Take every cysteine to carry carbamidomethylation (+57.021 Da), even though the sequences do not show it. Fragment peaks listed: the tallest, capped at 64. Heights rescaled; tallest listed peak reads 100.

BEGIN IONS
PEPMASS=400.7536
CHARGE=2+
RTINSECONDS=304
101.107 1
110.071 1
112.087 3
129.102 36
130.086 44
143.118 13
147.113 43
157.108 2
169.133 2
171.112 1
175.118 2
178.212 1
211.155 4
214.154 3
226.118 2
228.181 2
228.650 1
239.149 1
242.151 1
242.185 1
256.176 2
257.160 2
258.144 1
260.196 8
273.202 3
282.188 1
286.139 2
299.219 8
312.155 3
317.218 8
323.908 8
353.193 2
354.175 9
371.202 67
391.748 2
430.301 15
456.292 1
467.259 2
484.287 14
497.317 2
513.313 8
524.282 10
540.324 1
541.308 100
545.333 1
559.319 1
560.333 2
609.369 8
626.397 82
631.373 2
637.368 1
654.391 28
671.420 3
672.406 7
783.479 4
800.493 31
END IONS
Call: RVDIGLK (80%) / RVDLGIK (20%)
The sequence fits with Ile and with Leu.
Observed mass: 799.493 Da
Peak assignments (first sequence): 101.11: Imm-K; 112.09: Imm-R-NH3; 129.10: y1-H2O; 130.09: y1-NH3; 143.12: IG-CO internal; 147.11: y1; 171.11: IG internal; 228.18: a2; 239.15: b2-NH3; 242.19: y2-H2O; 256.18: b2; 260.20: y2; 286.14: DIG internal; 317.22: y3; 353.19: b3-H2O; 354.18: b3-NH3; 371.20: b3; 391.75: precursor-H2O^2; 430.30: y4; 456.29: a4; 467.26: b4-NH3; 484.29: b4; 513.31: a5; 524.28: b5-NH3; 541.31: b5; 545.33: y5; 626.40: a6; 637.37: b6-NH3; 654.39: b6; 800.49: precursor

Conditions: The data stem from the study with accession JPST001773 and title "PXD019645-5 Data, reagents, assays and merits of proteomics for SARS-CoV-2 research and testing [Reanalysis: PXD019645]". Protein cleavage by trypsin. Analysis was carried out on Orbitrap Fusion Lumos.